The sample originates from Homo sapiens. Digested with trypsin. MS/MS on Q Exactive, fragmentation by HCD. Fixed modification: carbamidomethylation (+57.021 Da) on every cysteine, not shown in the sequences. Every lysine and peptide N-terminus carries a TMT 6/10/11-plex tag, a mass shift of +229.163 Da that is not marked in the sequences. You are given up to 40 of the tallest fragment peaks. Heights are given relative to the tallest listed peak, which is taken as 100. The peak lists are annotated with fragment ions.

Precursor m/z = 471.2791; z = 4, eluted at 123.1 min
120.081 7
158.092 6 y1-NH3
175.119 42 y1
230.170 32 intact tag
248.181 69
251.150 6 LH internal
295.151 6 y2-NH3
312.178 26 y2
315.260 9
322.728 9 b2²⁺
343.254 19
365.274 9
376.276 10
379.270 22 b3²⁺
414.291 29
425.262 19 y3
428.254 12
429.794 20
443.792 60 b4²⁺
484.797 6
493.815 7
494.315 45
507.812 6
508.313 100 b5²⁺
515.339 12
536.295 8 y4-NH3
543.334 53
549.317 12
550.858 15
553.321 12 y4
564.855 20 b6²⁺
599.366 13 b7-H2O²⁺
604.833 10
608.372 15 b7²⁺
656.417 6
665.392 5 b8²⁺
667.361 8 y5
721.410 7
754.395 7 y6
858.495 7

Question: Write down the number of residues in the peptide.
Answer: Number of residues: 12.

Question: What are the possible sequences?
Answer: GKLEELSNQLHR (confidence 99%)

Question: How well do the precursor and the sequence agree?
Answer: From the calculated m/z, 471.2782, an error of +1.9 ppm follows.

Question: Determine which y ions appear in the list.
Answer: y1, y2, y3, y4, y5 and y6.